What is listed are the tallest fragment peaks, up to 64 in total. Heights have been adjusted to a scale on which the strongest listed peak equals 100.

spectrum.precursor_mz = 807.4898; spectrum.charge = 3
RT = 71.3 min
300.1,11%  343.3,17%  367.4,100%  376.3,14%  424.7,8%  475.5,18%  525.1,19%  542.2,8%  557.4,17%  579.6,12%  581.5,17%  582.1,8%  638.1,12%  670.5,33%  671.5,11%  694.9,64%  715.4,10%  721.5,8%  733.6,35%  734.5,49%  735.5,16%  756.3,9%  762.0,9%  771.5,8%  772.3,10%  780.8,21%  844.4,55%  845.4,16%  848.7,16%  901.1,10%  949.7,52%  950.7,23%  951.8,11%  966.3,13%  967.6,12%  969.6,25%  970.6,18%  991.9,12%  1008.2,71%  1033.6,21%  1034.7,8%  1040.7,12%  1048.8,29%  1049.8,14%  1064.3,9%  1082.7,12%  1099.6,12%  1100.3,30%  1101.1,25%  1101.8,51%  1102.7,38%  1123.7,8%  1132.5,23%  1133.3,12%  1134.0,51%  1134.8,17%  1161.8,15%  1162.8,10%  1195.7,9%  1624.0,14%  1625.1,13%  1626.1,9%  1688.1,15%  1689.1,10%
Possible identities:
1. [+229.1629]-LM[+15.9949]MLPSDLLLVTDK[+229.1629]K[+229.1629] - moderate, 75%
2. [+229.1629]-LMM[+15.9949]LPSDLLLVTDK[+229.1629]K[+229.1629] - very weak, 25%
Observed mass: 2419.448 Da
What each peak is (top candidate): 343.3 [b(1)]; 367.4 [y(2)^2]; 376.3 [y(1)]; 475.5 [y(4)^2]; 581.5 [y(6)^2]; 638.1 [y(7)^2]; 694.9 [y(8)^2]; 733.6 [y(2)]; 734.5 [b(4)]; 735.5 [b(4) isotope]; 844.4 [y(11)^2 or b(13)^2]; 848.7 [y(3)]; 949.7 [y(4)]; 950.7 [y(4) isotope]; 966.3 [y(13)^2]; 1033.6 [b(7)]; 1034.7 [b(7) isotope]; 1048.8 [y(5)]; 1049.8 [y(5) isotope]; 1161.8 [y(6)]; 1162.8 [y(6) isotope]; 1688.1 [b(13)]; 1689.1 [b(13) isotope]

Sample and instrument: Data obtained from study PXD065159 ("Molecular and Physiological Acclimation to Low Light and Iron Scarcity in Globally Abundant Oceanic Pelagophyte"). The sample analysed here came from Pelagomonas calceolata. Sample conditions: strain: CCMP1756; material: cells; medium: Aquil synthetic seawater; mixed conditions: iron replete, deplete and resupply at high and low light, day and night, plus pooled reference; fraction: 10. Peptides were generated by digestion with trypsin. Measured on LTQ Orbitrap Velos (CID). The fragment scans are low resolution (about ±0.5 m/z).